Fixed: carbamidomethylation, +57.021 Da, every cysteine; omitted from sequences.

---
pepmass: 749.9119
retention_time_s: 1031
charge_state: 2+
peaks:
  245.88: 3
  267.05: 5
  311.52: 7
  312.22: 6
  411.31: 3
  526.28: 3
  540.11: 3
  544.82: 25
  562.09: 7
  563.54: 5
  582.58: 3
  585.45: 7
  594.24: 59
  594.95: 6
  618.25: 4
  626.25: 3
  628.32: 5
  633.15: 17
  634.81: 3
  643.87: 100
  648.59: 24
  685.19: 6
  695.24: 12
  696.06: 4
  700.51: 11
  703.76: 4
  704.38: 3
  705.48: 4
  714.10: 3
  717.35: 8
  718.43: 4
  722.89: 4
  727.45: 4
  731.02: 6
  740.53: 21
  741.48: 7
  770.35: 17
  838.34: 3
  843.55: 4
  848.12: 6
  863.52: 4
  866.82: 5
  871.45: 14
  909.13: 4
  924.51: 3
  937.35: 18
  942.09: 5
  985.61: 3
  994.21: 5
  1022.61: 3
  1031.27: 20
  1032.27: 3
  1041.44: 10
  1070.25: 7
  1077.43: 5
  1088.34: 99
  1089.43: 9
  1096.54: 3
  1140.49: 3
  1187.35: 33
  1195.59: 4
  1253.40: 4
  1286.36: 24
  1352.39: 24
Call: VIVVGCTHAGTSAVK
Assignment confidence: 99%
Other possibilities: none
Chemical formula: C64H111N19O20S | Monoisotopic mass: 1497.7973 Da | Precursor error: +7.9 ppm | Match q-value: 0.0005 | Taxon: Trichococcus patagoniensis | Neutral mass: 1497.809 Da | Order taken from the database: T11-A13
Fragment matches:
mz,ion
245.88,y2
544.82,y11^2+
562.09,y6
594.24,y12^2+
633.15,y7
643.87,y13^2+
700.51,y14^2+
740.53,precursor-18^2+
770.35,y8
871.45,y9
937.35,b9
994.21,b10
1031.27,y10
1032.27,y10 M+1
1070.25,y11-18
1077.43,b11-18
1088.34,y11
1089.43,y11 M+1
1187.35,y12
1253.40,b13
1286.36,y13
1352.39,b14

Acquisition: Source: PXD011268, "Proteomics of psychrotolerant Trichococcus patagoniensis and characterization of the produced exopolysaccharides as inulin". The biological material was derived from Trichococcus patagoniensis. Experimental condition: strain: DSM 18806T; material: cells; treatment: growth at 30 °C; extract: French press lysate, in-gel tryptic digest; fraction: gel slice b. Digest: trypsin. Peptides were fragmented with CID and the spectra were recorded on LTQ Orbitrap. Fragment masses are of low resolution, good to about 0.5 m/z.